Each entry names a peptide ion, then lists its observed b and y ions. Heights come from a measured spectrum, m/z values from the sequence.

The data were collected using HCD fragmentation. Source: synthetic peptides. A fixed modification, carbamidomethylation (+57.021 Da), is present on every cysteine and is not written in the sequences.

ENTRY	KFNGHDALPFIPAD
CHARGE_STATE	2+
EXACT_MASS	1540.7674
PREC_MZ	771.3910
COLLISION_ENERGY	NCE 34
m/z 134.045 I 10 <y1>
m/z 205.082 I 80 <y2>
m/z 302.135 I 999 <y3>
m/z 385.683 I 30 <b7^2>
m/z 415.219 I 40 <y4>
m/z 442.225 I 50 <b8^2>
m/z 490.751 I 110 <b9^2>
m/z 564.285 I 60 <b10^2>
m/z 584.294 I 40 <b5>
m/z 620.827 I 10 <b11^2>
m/z 699.321 I 50 <b6>
m/z 770.358 I 60 <b7>
m/z 883.442 I 260 <b8>
m/z 980.495 I 20 <b9>
m/z 1127.563 I 140 <b10>
m/z 1240.647 I 110 <b11>
$$$$

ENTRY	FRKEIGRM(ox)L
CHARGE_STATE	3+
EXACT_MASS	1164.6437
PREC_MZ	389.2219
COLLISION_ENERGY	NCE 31
m/z 132.102 I 53 <y1>
m/z 216.640 I 105 <b3^2>
m/z 279.137 I 26 <y2>
m/z 281.161 I 657 <b4^2>
m/z 304.177 I 394 <b2>
m/z 337.703 I 131 <b5^2>
m/z 432.272 I 736 <b3>
m/z 435.238 I 26 <y3>
m/z 444.264 I 237 <b7^2>
m/z 492.260 I 999 <y4>
m/z 509.795 I 53 <y8^2>
m/z 517.782 I 53 <b8^2>
m/z 561.314 I 736 <b4>
m/z 605.344 I 210 <y5>
m/z 731.420 I 26 <b6>
$$$$

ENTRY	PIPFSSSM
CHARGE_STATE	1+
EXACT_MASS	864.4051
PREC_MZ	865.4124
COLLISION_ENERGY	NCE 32
m/z 211.144 I 150 <b2>
m/z 237.090 I 130 <y2>
m/z 308.197 I 70 <b3>
m/z 324.122 I 40 <y3>
m/z 411.154 I 100 <y4>
m/z 455.265 I 40 <b4>
m/z 558.223 I 40 <y5>
m/z 655.276 I 999 <y6>
m/z 768.360 I 40 <y7>
$$$$

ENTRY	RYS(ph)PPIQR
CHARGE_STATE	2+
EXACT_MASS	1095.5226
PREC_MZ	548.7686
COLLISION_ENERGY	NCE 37
m/z 175.119 I 410 <y1>
m/z 303.178 I 40 <y2>
m/z 305.687 I 30 <y5^2>
m/z 320.172 I 170 <b2>
m/z 389.186 I 869 <y6^2>
m/z 487.170 I 20 <b3>
m/z 513.314 I 80 <y4>
m/z 610.367 I 999 <y5>
m/z 794.360 I 20 <b6>
$$$$

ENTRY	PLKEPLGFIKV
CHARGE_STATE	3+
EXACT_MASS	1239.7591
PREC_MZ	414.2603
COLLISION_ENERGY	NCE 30
m/z 211.144 I 460 <b2>
m/z 234.644 I 190 <b4^2>
m/z 283.171 I 999 <b5^2>
m/z 339.239 I 230 <b3>
m/z 339.713 I 250 <b6^2>
m/z 359.265 I 390 <y3>
m/z 387.250 I 190 <y7^2>
m/z 468.282 I 649 <b4>
m/z 515.818 I 70 <y9^2>
m/z 563.355 I 629 <y5>
m/z 565.334 I 370 <b5>
m/z 572.360 I 70 <y10^2>
m/z 676.439 I 110 <y6>
m/z 678.419 I 60 <b6>
m/z 773.492 I 210 <y7>
m/z 882.508 I 160 <b8>
m/z 902.535 I 90 <y8>
$$$$

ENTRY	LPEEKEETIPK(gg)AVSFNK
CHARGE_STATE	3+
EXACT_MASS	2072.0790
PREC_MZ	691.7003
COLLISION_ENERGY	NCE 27
m/z 147.113 I 30 <y1>
m/z 211.144 I 30 <b2>
m/z 261.156 I 40 <y2>
m/z 340.187 I 30 <b3>
m/z 469.229 I 10 <b4>
m/z 478.732 I 70 <b8^2>
m/z 495.256 I 60 <y4>
m/z 502.780 I 999 <y8^2>
m/z 535.274 I 60 <b9^2>
m/z 559.322 I 50 <y9^2>
m/z 594.325 I 50 <y5>
m/z 597.324 I 40 <b5>
m/z 665.362 I 90 <y6>
m/z 704.870 I 20 <b11^2>
m/z 726.367 I 20 <b6>
m/z 740.388 I 20 <b12^2>
m/z 789.922 I 10 <b13^2>
m/z 802.936 I 20 <y13^2>
m/z 855.409 I 40 <b7>
m/z 867.457 I 20 <y14^2>
m/z 907.500 I 50 <y7>
m/z 931.978 I 50 <y15^2>
m/z 956.457 I 170 <b8>
m/z 980.505 I 110 <y16^2>
m/z 1004.552 I 480 <y8>
m/z 1069.541 I 270 <b9>
$$$$

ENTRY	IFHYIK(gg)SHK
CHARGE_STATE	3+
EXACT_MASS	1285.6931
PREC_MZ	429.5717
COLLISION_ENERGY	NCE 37
m/z 147.113 I 779 <y1>
m/z 284.172 I 889 <y2>
m/z 371.204 I 999 <y3>
m/z 398.219 I 649 <b3>
m/z 513.778 I 320 <y7^2>
m/z 561.282 I 330 <b4>
m/z 613.342 I 659 <y4>
m/z 726.426 I 609 <y5>
m/z 889.489 I 879 <y6>
$$$$

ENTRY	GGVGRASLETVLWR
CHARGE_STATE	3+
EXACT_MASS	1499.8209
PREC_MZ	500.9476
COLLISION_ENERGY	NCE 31
m/z 115.050 I 30 <b2>
m/z 175.119 I 190 <y1>
m/z 214.119 I 30 <b3>
m/z 237.645 I 40 <y3^2>
m/z 287.179 I 30 <y4^2>
m/z 293.159 I 20 <b7^2>
m/z 361.198 I 390 <y2>
m/z 414.222 I 10 <b9^2>
m/z 427.241 I 50 <b5>
m/z 464.746 I 60 <b10^2>
m/z 474.282 I 999 <y3>
m/z 498.278 I 30 <b6>
m/z 573.351 I 380 <y4>
m/z 585.310 I 180 <b7>
m/z 615.851 I 20 <y10^2>
m/z 644.362 I 370 <y11^2>
m/z 674.398 I 579 <y5>
m/z 693.896 I 130 <y12^2>
m/z 698.394 I 290 <b8>
m/z 803.441 I 140 <y6>
m/z 827.437 I 280 <b9>
m/z 928.485 I 150 <b10>
m/z 1027.553 I 40 <b11>
$$$$

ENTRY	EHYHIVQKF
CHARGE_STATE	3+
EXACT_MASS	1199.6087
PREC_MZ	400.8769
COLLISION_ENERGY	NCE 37
m/z 166.086 I 999 <y1>
m/z 267.109 I 720 <b2>
m/z 294.181 I 764 <y2>
m/z 422.240 I 88 <y3>
m/z 430.172 I 852 <b3>
m/z 521.308 I 103 <y4>
m/z 567.231 I 455 <b4>
m/z 634.392 I 29 <y5>
m/z 680.315 I 118 <b5>
m/z 779.383 I 44 <b6>
$$$$

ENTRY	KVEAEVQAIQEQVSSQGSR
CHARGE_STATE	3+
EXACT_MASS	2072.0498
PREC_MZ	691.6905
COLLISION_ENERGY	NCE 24
m/z 175.119 I 30 <y1>
m/z 228.171 I 10 <b2>
m/z 262.151 I 30 <y2>
m/z 319.172 I 160 <y3>
m/z 357.213 I 30 <b3>
m/z 360.685 I 30 <y7^2>
m/z 392.714 I 110 <b7^2>
m/z 424.715 I 40 <y8^2>
m/z 428.232 I 300 <b8^2>
m/z 447.231 I 90 <y4>
m/z 484.774 I 110 <b9^2>
m/z 489.236 I 30 <y9^2>
m/z 534.263 I 250 <y5>
m/z 548.803 I 70 <b10^2>
m/z 553.265 I 110 <y10^2>
m/z 557.293 I 90 <b5>
m/z 609.807 I 40 <y11^2>
m/z 613.325 I 210 <b11^2>
m/z 621.295 I 999 <y6>
m/z 645.326 I 10 <y12^2>
m/z 656.361 I 150 <b6>
m/z 677.354 I 160 <b12^2>
m/z 709.355 I 20 <y13^2>
m/z 720.363 I 440 <y7>
m/z 726.888 I 180 <b13^2>
m/z 770.404 I 30 <b14^2>
m/z 784.420 I 170 <b7>
m/z 848.422 I 250 <y8>
m/z 855.457 I 460 <b8>
m/z 968.541 I 350 <b9>
m/z 977.465 I 290 <y9>
m/z 1096.600 I 120 <b10>
m/z 1105.523 I 220 <y10>
m/z 1218.607 I 20 <y11>
m/z 1225.642 I 50 <b11>
m/z 1289.644 I 20 <y12>
m/z 1353.701 I 30 <b12>
$$$$

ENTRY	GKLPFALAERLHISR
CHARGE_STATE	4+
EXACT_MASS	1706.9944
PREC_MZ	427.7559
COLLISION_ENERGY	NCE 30
m/z 175.119 I 70 <y1>
m/z 186.124 I 240 <b2>
m/z 256.651 I 10 <y4^2>
m/z 262.151 I 50 <y2>
m/z 299.208 I 150 <b3>
m/z 307.687 I 30 <b6^2>
m/z 327.858 I 50 <y8^3>
m/z 365.552 I 140 <y9^3>
m/z 375.235 I 60 <y3>
m/z 389.232 I 30 <y10^3>
m/z 391.243 I 70 <y6^2>
m/z 396.261 I 110 <b4>
m/z 438.254 I 20 <y11^3>
m/z 455.764 I 190 <y7^2>
m/z 470.605 I 609 <y12^3>
m/z 491.283 I 999 <y8^2>
m/z 508.300 I 70 <y13^3>
m/z 512.294 I 20 <y4>
m/z 543.329 I 90 <b5>
m/z 547.825 I 579 <y9^2>
m/z 583.344 I 599 <y10^2>
m/z 614.366 I 100 <b6>
m/z 625.378 I 10 <y5>
m/z 656.878 I 310 <y11^2>
m/z 705.404 I 60 <y12^2>
$$$$

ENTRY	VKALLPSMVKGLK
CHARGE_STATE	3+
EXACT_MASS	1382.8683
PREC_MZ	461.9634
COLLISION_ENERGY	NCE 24
m/z 147.113 I 50 <y1>
m/z 228.171 I 230 <b2>
m/z 272.694 I 20 <y5^2>
m/z 299.208 I 40 <b3>
m/z 311.718 I 30 <b6^2>
m/z 317.218 I 50 <y3>
m/z 338.215 I 30 <y6^2>
m/z 355.234 I 10 <b7^2>
m/z 412.292 I 40 <b4>
m/z 430.257 I 679 <y8^2>
m/z 445.313 I 60 <y4>
m/z 486.799 I 310 <y9^2>
m/z 525.376 I 100 <b5>
m/z 543.341 I 120 <y10^2>
m/z 544.382 I 80 <y5>
m/z 562.847 I 10 <b11^2>
m/z 578.860 I 999 <y11^2>
m/z 619.389 I 30 <b12^2>
m/z 642.907 I 210 <y12^2>
m/z 675.422 I 60 <y6>
m/z 709.461 I 40 <b7>
m/z 762.454 I 130 <y7>
m/z 840.501 I 30 <b8>
m/z 859.507 I 549 <y8>
m/z 939.570 I 10 <b9>
m/z 972.591 I 50 <y9>
$$$$